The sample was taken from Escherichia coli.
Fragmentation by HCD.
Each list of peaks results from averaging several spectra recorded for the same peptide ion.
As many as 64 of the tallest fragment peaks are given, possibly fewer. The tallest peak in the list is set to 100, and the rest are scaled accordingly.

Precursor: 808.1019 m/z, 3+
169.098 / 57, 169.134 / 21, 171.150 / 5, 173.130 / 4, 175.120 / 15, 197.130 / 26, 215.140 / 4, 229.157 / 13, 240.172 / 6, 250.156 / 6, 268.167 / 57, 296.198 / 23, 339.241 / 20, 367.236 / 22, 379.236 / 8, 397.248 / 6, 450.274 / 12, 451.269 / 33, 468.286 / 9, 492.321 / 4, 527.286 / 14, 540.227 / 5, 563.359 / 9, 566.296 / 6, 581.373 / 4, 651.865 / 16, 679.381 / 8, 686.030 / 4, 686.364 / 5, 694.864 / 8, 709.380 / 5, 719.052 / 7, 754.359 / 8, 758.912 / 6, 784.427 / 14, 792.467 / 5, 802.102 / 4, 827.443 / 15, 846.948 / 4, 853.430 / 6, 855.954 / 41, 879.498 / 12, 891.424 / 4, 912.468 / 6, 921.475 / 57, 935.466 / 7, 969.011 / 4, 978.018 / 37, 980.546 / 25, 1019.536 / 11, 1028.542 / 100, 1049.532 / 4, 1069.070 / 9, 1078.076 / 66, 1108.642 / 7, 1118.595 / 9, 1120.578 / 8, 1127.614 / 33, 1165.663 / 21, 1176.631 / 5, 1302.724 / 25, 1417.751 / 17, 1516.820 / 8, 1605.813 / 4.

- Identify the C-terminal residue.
  Arginine (R).

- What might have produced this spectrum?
  APVVTIMGHVDHGKTSLLDYIR
Match confidence: very high

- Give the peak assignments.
  y18 2+ = 1028.54; y19 2+ = 1078.08; b3 = 268.17; y16 2+ = 921.48; b2 = 169.10; y15 2+ = 855.95; y17 2+ = 978.02; y20 2+ = 1127.61; y3 = 451.27; internal PV = 197.13; y8 = 980.55; y11 = 1302.72; internal PVV = 296.20; b4 = 367.24; internal PV-CO = 169.13; y10 = 1165.66; a4 = 339.24; y12 = 1417.75; y11 2+ = 651.87; y14 2+ = 827.44; y1 = 175.12; y21 3+ = 784.43; y7 = 879.50; b5-H2O = 450.27; y18-H2O 2+ = 1019.54; b5 = 468.29; b6-H2O = 563.36; y20-H2O 2+ = 1118.60; y19-H2O 2+ = 1069.07; b11 = 1120.58; y5 = 679.38; y13 = 1516.82; y9 = 1108.64; y19 3+ = 719.05; a3 = 240.17; y16-H2O 2+ = 912.47; y4 = 566.30; b3-H2O = 250.16; y13 2+ = 758.91; internal PVVT = 397.25; y12 2+ = 709.38; y6 = 792.47; precursor-H2O 3+ = 802.10; y17-H2O 2+ = 969.01; y15-H2O 2+ = 846.95; b6 = 581.37; internal TI = 215.14